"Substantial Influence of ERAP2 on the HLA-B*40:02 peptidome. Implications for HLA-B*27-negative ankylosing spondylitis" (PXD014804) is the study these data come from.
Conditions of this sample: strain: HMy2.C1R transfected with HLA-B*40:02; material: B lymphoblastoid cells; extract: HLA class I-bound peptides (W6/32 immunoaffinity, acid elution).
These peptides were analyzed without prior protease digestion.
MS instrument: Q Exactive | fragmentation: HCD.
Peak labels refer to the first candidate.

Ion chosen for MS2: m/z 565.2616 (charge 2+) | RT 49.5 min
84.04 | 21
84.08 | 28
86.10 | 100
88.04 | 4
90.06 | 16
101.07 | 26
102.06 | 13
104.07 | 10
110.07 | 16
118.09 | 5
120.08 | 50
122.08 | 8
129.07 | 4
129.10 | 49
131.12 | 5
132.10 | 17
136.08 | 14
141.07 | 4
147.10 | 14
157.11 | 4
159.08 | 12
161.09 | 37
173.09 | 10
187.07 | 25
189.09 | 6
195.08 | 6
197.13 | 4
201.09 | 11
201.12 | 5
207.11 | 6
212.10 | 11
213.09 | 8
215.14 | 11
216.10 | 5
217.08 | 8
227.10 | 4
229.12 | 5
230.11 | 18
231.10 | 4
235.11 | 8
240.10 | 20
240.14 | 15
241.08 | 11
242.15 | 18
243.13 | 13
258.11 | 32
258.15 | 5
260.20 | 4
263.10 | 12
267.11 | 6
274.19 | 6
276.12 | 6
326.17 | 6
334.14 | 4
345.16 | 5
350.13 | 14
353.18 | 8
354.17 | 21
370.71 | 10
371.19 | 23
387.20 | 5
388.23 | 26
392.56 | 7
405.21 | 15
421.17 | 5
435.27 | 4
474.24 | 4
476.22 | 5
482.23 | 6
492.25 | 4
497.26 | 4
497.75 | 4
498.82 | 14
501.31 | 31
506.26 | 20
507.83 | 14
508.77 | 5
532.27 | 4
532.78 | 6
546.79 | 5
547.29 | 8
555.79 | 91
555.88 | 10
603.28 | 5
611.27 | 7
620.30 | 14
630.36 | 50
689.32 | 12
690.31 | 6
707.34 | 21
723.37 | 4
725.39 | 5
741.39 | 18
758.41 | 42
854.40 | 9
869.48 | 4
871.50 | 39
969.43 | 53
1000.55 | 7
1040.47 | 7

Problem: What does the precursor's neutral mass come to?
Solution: 1128.509 Da; that is (m/z − 1.00728) times 2.

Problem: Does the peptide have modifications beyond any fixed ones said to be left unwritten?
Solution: Modifications to report: none.

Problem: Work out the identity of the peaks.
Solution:
90.06  y1
161.09  y2
276.12  y3
258.15  b2
405.21  b3
492.25  b4
620.30  b5
707.34  b6
354.17  b6++
854.40  b7
969.43  b8
1040.47  b9
258.11  y3-H2O
240.14  b2-H2O
387.20  b3-H2O
474.24  b4-H2O
603.28  b5-NH3
689.32  b6-H2O
690.31  b6-NH3
345.16  b6-H2O++
476.22  b8-H2O++
334.14  int(FDA)
350.13  int(SFD)
421.17  int(SFDA)
84.04  E-H2O immonium
84.08  K-NH3 immonium
88.04  D immonium
101.07  Q immonium
102.06  E immonium
120.08  F immonium

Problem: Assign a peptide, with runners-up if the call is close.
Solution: KEFSQSFDAA
How sure: firm, 99%
Alternatives: nothing close

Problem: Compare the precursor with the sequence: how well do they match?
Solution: The calculated m/z is 565.2617, so the error is -0.1 ppm.